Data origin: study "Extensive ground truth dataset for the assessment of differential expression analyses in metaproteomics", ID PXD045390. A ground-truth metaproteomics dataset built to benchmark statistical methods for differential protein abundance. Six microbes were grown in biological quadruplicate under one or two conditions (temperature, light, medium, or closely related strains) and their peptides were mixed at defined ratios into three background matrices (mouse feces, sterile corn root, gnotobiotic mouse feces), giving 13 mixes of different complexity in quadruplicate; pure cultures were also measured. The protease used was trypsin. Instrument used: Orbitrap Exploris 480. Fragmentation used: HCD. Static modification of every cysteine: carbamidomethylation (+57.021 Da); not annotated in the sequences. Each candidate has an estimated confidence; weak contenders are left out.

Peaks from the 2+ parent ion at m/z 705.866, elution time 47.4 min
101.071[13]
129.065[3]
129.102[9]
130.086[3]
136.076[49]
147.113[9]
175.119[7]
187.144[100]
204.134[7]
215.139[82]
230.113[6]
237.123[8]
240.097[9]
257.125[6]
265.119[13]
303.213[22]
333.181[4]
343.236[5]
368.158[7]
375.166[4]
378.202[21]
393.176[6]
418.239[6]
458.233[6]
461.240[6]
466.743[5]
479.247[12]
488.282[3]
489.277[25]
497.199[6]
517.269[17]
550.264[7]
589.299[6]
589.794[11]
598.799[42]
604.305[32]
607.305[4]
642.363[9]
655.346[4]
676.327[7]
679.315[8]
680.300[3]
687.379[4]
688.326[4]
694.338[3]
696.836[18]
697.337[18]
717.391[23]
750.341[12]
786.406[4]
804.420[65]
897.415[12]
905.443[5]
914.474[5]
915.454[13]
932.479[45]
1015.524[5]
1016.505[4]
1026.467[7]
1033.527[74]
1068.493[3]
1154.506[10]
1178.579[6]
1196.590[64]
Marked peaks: y1 (147.113); y2 (303.213); y3 (418.239); y4 (489.277); y5 (604.305); y6 (717.391); y7 (804.420); y8 (932.479); y8^2+ (466.743); y9 (1033.527); y9^2+ (517.269); y10 (1196.590); y10^2+ (598.799); y11^2+ (655.346); b2 (215.139); b3 (378.202); b4 (479.247); b5 (607.305); b6 (694.338); y1-H2O (129.102); y1-NH3 (130.086); y7-H2O (786.406); y8-H2O (914.474); y8-NH3 (915.454); y8-NH3^2+ (458.233); y9-H2O (1015.524); y9-NH3 (1016.505); y10-H2O (1178.579); y10-H2O^2+ (589.794); b4-H2O (461.240); b5-H2O (589.299); b6-H2O (676.327); a2 (187.144); int. TQ (230.113); int. YT-CO (237.123); int. YT (265.119); int. YTQ-H2O (375.166); int. YTQ (393.176); immonium Q (101.071); immonium Y (136.076)
Top hit: TLYTQSIDADRK - 0.99
Mods: none
Formula: C60H99N17O22
Monoisotopic mass: 1409.7151 Da
Matched intensity: 83%
Backbone bonds with an ion: 11 of 11
Residues the ladder does not order: none